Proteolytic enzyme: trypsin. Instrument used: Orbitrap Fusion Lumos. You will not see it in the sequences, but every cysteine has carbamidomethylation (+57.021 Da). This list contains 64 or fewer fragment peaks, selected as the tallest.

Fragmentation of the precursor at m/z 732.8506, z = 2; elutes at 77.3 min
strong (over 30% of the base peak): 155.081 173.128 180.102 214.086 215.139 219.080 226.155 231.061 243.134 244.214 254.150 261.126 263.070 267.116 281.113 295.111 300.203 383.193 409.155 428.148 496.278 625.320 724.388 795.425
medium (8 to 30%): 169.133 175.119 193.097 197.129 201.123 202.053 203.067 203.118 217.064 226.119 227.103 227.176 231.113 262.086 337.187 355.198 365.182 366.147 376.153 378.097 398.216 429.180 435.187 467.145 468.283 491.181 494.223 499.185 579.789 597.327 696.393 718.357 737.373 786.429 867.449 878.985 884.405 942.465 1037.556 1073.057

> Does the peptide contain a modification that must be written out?
Yes, this peptide has oxidation on M11.

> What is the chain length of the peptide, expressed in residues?
Number of residues: 13.

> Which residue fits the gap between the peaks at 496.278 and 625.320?
A difference of 129.042 is observed; it matches glutamate (E), residue mass 129.043.

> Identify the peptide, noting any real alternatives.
{"IEPGVELEVAM[+15.9949]FD": 0.99}

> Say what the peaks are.
a2: 215.139
b2: 243.134
internal-PGV: 254.150
y2: 281.113
internal-AM[+15.9949]F: 366.147
internal-EPGV: 383.193
y3: 428.148
y4-CH4SO: 435.187
a5: 468.283
b5: 496.278
y4: 499.185
a6: 597.327
b6: 625.320
b8: 867.449
b10: 1037.556

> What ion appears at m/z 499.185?
That peak, m/z 499.185, is y4: the last 4 residues (AMFD), charge 1+.

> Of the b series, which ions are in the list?
b2, b5, b6, b8 and b10.

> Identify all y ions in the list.
y2, y3 and y4.

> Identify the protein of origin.
Small ribosomal subunit protein uS10 (EHI_140170, C4M466), residues 106 to 118.